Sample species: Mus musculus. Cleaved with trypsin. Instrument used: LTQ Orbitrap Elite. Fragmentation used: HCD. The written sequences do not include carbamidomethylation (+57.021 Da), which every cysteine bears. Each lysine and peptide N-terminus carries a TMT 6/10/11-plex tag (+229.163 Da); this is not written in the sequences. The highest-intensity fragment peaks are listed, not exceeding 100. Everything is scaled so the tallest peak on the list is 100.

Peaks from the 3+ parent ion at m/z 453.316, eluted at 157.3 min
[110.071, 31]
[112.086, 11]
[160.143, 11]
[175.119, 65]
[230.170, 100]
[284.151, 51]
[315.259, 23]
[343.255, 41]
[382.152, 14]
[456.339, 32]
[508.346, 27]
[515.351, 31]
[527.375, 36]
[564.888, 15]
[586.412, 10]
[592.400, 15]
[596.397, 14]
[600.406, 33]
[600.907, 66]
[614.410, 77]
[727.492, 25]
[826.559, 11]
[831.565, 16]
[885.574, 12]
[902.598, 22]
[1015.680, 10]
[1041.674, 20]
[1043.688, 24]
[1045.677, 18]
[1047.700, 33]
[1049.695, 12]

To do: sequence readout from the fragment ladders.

With m/z 453.316 and charge 3+, the precursor has a neutral mass of 1356.926 Da.

We read the y series from the C-terminus, starting from water plus a proton (19.018):
y1 175.119: +156.101 = R
y? 831.565: +656.446 = residues left unassigned
y? 902.598: +71.033 = A
y? 1015.680: +113.082 = L/I
Gap between the last y ion and the whole peptide (MH+): 342.25 = L/I with the terminal +229.16

In the b series, reading runs from the N-terminus and begins at a proton (1.007):
b1 343.255: +342.248 = L/I with the terminal +229.16
b2 456.339: +113.084 = L/I
b3 527.375: +71.036 = A
b4 614.410: +87.035 = S
b5 727.492: +113.082 = L/I
b6 826.559: +99.067 = V
MH+ less water exceeds the last b ion by 513.36, corresponding to possibly K(+229.16) + R (order not shown)

From b 826.559, y 175.119 and the neutral mass: 357.26 = K(+229.16)

Result: LLASLVKR, 1356.922 Da (calculated). The masses do not tell L from I, so that choice is not read from the ladders.

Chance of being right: 0.99
Marked peaks: cleaved tag (230.170), b4 (614.410), y1 (175.119), b1 (343.255), b3 (527.375), b2 (456.339), y2-NH3 (515.351), y7(2+) (508.346), b5 (727.492), a1 (315.259), y6 (902.598), y5 (831.565), b4-H2O (596.397), y6-NH3 (885.574), b6 (826.559), imm. R-NH3 (112.086), y7 (1015.680), a4 (586.412)